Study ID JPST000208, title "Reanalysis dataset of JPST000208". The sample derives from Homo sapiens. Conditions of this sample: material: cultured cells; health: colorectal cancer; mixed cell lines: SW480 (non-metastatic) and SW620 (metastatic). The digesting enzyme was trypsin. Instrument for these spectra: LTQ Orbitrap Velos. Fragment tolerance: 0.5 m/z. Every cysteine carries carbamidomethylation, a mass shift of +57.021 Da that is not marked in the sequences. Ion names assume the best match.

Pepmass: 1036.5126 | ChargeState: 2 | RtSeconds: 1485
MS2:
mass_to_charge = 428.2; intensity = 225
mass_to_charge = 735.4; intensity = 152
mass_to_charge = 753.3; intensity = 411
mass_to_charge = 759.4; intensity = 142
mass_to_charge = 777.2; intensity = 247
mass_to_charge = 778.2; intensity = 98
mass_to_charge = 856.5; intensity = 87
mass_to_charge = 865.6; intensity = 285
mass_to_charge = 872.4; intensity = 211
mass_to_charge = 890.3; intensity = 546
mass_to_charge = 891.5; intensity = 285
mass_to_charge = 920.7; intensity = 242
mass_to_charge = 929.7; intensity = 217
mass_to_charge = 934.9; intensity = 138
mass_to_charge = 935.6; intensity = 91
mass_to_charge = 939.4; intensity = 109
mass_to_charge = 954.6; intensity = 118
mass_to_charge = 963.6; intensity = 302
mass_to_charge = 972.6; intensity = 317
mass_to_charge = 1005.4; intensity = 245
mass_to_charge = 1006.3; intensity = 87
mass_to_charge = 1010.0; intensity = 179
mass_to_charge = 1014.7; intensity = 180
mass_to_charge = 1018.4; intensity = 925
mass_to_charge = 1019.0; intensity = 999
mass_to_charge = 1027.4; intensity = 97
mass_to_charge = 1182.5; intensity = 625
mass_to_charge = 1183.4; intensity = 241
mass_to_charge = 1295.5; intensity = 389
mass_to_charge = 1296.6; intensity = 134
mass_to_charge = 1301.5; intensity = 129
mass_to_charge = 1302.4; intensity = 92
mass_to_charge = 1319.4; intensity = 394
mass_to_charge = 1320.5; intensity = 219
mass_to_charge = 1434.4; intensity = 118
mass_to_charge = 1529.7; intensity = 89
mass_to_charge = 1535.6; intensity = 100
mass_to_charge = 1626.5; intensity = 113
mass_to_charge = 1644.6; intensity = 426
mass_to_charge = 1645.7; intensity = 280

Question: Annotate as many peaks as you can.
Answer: y4+ (428.2), y7+ (777.2), y8+ (890.3), y9+ (1005.4), y12+ (1319.4), y13+ (1434.4), y14+ (1535.6), y16++ (865.6), y17++ (929.7), b7+ (753.3), b9+ (939.4), b11+ (1182.5), b12+ (1295.5), b14+ (1529.7), b15+ (1644.6), b17++ (934.9), b18++ (963.6), y8-H2O+ (872.4), y12-H2O+ (1301.5), y16-H2O++ (856.5), b7-H2O+ (735.4), b15-H2O+ (1626.5), prec-H2O++ (1027.4), y7+ 13C (778.2), y8+ 13C (891.5), y9+ 13C (1006.3), b11+ 13C (1183.4), b12+ 13C (1296.6), y12-H2O+ 13C (1302.4), y12+ 13C (1320.5), b15+ 13C (1645.7)

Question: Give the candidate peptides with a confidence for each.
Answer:
- TLKGHTDSVQDISFDHSGK | confident

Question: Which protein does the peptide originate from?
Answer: Platelet-activating factor acetylhydrolase IB subunit beta (PAFAH1B1, P43034), residues 145 to 163.

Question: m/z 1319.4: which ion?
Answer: m/z 1319.4 is identified as y12+, representing the last 12 residues (SVQDISFDHSGK), charge 1+.

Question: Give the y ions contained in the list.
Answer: y4, y7, y8, y9, y12, y13, y14, y16 and y17.